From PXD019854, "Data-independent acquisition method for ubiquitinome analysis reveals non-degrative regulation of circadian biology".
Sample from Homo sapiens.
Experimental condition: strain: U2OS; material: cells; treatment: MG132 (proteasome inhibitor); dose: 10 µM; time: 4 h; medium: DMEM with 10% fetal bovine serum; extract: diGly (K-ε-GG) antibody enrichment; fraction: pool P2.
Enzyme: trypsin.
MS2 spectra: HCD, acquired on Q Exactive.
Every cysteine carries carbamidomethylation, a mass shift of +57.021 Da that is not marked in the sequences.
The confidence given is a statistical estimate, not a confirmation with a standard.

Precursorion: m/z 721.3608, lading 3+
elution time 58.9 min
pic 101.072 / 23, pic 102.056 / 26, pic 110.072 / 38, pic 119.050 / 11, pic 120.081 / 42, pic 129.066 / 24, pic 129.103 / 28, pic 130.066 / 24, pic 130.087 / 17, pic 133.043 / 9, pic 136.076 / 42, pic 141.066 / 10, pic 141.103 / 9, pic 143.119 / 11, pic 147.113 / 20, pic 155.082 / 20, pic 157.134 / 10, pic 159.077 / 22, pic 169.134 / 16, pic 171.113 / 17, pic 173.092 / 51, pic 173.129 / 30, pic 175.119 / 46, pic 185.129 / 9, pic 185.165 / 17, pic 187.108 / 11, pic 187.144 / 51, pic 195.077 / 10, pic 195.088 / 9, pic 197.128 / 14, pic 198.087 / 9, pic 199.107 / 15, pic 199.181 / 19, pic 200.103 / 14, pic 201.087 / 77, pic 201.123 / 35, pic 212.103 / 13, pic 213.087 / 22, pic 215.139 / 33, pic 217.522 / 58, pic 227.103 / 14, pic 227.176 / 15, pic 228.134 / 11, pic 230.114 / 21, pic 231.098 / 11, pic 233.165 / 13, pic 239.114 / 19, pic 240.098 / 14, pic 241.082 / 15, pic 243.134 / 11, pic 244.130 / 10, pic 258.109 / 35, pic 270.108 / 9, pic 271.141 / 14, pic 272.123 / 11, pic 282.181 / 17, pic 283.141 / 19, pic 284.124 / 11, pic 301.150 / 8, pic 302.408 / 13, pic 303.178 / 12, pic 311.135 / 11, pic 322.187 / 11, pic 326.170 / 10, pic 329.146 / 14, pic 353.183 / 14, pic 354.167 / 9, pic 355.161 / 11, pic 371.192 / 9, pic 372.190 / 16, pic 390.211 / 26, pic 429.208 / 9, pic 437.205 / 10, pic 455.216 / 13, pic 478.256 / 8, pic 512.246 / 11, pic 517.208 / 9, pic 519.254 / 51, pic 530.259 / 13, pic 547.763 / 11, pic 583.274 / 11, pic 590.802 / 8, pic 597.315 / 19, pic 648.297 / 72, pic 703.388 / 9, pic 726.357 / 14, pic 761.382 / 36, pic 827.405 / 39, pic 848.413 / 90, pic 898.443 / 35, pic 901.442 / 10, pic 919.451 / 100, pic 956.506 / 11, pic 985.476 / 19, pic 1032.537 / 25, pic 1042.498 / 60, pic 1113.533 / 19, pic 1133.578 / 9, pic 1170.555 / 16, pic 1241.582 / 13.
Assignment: QELTEK[GG]DATIASLEETNR
Conf.: very high
Mods: a diglycine remnant of ubiquitin on K6 | Molecular formula: C88H148N26O37 | Calculated mass: 2161.0499 Da | Error: +4.9 ppm | Share of listed intensity explained: 33% | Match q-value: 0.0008 | Taxon: Homo sapiens | Neutral mass: 2161.061 Da
Identified fragments: 101.072 (a1), 102.056 (immonium E), 175.119 (y1), 230.114 (a2), 240.098 (b2-H2O), 241.082 (b2-NH3), 258.109 (b2), 353.183 (b3-H2O), 354.167 (b3-NH3), 371.192 (b3), 372.190 (y6-H2O++), 390.211 (y3), 429.208 (internal K[GG]DA), 455.216 (b4-NH3), 519.254 (y4), 530.259 (internal K[GG]DAT), 583.274 (b5-H2O), 648.297 (y5), 761.382 (y6), 848.413 (y7), 901.442 (y8-H2O), 919.451 (y8), 985.476 (b17-H2O++), 1032.537 (y9), 1133.578 (y10)